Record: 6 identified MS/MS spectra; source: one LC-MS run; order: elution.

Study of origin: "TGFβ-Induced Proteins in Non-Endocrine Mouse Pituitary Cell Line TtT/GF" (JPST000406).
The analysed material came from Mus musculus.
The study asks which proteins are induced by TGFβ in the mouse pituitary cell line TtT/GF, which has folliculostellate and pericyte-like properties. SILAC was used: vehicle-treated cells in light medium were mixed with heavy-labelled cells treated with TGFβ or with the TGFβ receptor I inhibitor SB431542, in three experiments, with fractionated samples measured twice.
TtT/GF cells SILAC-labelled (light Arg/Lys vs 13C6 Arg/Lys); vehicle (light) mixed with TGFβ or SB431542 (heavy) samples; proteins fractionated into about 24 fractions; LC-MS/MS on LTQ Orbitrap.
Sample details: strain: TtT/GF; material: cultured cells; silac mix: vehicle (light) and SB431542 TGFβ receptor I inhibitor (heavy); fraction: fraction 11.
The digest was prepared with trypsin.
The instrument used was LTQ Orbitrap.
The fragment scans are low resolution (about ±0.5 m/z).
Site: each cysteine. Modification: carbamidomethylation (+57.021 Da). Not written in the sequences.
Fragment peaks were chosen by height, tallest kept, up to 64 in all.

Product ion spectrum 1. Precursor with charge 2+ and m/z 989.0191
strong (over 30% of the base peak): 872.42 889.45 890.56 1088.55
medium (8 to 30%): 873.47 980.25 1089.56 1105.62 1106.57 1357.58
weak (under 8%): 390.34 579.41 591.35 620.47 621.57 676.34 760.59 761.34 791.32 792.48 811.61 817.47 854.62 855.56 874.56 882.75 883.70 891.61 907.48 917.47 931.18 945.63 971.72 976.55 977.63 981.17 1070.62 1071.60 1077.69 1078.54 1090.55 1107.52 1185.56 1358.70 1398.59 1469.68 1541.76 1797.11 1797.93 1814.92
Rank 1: VNPFR[Label:13C(6)]PGDSEPPVAAGAQR[Label:13C(6)]
Match confidence: confident, 99%
Peaks accounted for: 620.47 -> b5, 621.57 -> b5 isotope, 855.56 -> y9-17, 872.42 -> y9, 873.47 -> y9 isotope, 882.75 -> y17^2+, 889.45 -> b8, 890.56 -> b8 isotope, 980.25 -> precursor-18^2+, 1070.62 -> y11-18, 1071.60 -> y11-17, 1077.69 -> a10, 1088.55 -> y11, 1089.56 -> y11 isotope, 1105.62 -> b10, 1106.57 -> b10 isotope, 1357.58 -> y14, 1358.70 -> y14 isotope

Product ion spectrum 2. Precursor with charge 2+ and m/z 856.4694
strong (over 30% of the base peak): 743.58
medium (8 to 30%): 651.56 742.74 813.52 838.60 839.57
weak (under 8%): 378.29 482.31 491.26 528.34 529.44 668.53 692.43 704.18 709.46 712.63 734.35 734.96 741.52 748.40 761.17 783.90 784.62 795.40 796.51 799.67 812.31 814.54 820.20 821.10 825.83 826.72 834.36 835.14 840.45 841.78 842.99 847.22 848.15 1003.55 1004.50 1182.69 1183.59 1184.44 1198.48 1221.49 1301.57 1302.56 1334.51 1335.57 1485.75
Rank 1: LLPSPSNPSAQELPQK[Label:13C(6)]
Match confidence: probable, 90%
Peaks accounted for: 378.29 -> y3, 651.56 -> y12^2+, 734.35 -> y14-18^2+, 743.58 -> y14^2+, 1003.55 -> y9, 1004.50 -> y9 isotope, 1301.57 -> y12, 1302.56 -> y12 isotope, 1334.51 -> b13, 1335.57 -> b13 isotope

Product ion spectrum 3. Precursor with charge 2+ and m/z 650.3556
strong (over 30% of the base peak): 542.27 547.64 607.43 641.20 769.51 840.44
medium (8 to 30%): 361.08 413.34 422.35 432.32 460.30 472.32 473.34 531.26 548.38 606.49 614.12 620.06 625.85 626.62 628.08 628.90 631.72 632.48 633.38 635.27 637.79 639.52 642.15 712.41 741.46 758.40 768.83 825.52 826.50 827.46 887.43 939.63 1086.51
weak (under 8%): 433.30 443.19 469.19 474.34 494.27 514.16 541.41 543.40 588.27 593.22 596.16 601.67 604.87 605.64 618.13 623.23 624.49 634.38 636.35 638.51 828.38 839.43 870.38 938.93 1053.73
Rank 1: VNFVAGAVEPYK[Label:13C(6)]
Match confidence: confident, 99%
Peaks accounted for: 361.08 -> b3, 413.34 -> y3, 432.32 -> a4, 443.19 -> b4-17, 460.30 -> b4, 514.16 -> b5-17, 531.26 -> b5, 542.27 -> y4, 543.40 -> y4 isotope, 588.27 -> b6, 623.23 -> y5-18, 712.41 -> y6, 741.46 -> b8-17, 758.40 -> b8, 769.51 -> y7, 840.44 -> y8, 870.38 -> b9-17, 887.43 -> b9, 939.63 -> y9, 1086.51 -> y10

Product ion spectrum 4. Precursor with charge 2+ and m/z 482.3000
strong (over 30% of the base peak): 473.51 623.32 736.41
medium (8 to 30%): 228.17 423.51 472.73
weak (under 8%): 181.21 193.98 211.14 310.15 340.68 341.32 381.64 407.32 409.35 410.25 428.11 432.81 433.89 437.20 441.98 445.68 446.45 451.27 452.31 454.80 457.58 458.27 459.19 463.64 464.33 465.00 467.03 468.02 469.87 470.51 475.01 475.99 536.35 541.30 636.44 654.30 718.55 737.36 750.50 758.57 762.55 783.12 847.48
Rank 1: VQLSLLER[Label:13C(6)]
Match confidence: confident, 99%
Peaks accounted for: 211.14 -> b2-17, 228.17 -> b2, 310.15 -> y2, 341.32 -> b3, 410.25 -> b4-18, 432.81 -> y7^2+, 473.51 -> precursor-18^2+, 536.35 -> y4, 541.30 -> b5, 623.32 -> y5, 654.30 -> b6, 736.41 -> y6, 737.36 -> y6 isotope

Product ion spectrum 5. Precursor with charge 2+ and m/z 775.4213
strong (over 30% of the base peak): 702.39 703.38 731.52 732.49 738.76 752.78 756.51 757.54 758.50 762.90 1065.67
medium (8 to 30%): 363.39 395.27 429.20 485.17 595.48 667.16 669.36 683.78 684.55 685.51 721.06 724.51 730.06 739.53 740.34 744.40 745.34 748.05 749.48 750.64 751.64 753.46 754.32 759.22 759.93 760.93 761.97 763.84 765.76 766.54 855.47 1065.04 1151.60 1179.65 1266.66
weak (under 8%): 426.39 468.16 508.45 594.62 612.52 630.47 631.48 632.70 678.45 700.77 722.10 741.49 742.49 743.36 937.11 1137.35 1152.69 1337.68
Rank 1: VLASNPIMESIGNAK[Label:13C(6)]
Match confidence: probable, 90%
Peaks accounted for: 395.27 -> y4, 468.16 -> b5-17, 485.17 -> b5, 508.45 -> y5, 595.48 -> y6, 669.36 -> y13^2+, 678.45 -> b7-17, 724.51 -> y7, 766.54 -> precursor-18^2+, 855.47 -> y8, 1065.67 -> y10, 1179.65 -> y11, 1266.66 -> y12, 1337.68 -> y13

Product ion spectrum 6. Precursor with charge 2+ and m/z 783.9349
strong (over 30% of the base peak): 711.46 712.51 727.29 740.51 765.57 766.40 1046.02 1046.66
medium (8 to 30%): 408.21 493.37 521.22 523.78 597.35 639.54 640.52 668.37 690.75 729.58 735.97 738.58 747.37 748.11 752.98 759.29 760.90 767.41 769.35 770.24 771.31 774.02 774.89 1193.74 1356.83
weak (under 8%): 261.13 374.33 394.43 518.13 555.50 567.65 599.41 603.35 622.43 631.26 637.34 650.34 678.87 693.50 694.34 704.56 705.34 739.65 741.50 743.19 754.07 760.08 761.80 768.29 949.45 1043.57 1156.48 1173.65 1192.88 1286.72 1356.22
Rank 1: IPYFPANQEILQK[Label:13C(6)]
Match confidence: confident, 99%
Peaks accounted for: 374.33 -> b3, 394.43 -> y3, 493.37 -> a4, 521.22 -> b4, 523.78 -> y9^2+, 597.35 -> y10^2+, 678.87 -> y11^2+, 727.29 -> y12^2+, 747.37 -> y6-17, 774.89 -> precursor-18^2+, 949.45 -> y8, 1043.57 -> b9-17, 1046.66 -> y9, 1156.48 -> b10-17, 1173.65 -> b10, 1193.74 -> y10, 1286.72 -> b11, 1356.83 -> y11